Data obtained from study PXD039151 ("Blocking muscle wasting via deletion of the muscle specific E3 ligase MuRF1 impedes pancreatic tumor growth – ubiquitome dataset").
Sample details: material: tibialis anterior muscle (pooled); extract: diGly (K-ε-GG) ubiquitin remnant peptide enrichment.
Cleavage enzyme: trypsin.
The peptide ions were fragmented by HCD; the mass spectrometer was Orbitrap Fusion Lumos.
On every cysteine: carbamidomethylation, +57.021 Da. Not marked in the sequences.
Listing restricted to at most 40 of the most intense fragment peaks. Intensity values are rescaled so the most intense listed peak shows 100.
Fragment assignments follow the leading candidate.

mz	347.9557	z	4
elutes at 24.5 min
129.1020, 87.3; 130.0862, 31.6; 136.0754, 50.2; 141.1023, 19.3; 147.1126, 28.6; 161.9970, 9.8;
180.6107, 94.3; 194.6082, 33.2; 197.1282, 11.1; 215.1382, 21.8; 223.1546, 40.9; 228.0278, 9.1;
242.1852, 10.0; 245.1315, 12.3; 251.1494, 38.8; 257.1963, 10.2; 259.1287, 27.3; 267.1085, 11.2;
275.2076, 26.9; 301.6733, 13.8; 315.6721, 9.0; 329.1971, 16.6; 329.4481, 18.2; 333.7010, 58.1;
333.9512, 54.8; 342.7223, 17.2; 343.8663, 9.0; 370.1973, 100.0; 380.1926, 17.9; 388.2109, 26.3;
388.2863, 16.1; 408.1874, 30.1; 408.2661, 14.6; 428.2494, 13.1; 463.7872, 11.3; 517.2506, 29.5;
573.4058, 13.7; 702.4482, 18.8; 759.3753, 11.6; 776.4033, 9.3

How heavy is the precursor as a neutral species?
(m/z − 1.00728) × 4 = 1387.794 Da.

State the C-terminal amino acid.
Lysine (K).

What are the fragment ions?
147.1126 y_1 +K, 275.2076 y_2 +K, 388.2863 y_3 +I, 251.1494 b_2 +HI, 388.2109 b_3 +H, 194.6082 b_3^2+, 517.2506 b_4 +E, 259.1287 b_4^2+, 315.6721 b_5^2+ +L, 759.3753 b_6 +E, 380.1926 b_6^2+, 129.1020 y_1-H2O, 130.0862 y_1-NH3, 257.1963 y_2-H2O, 370.1973 b_3-H2O, 223.1546 a_2, 242.1852 int(IK), 267.1085 int(HE)

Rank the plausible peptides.
HIHELEK[+114.0429]IKK, very strong

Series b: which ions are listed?
b2, b3, b4, b5 and b6.

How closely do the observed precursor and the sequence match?
Taking 347.9557 as the calculated m/z, the error equals +0.1 ppm.

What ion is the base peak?
m/z 370.1973 is labelled b_3-H2O, which refers to the first 3 residues (HIH), charge 1+ after loss of water.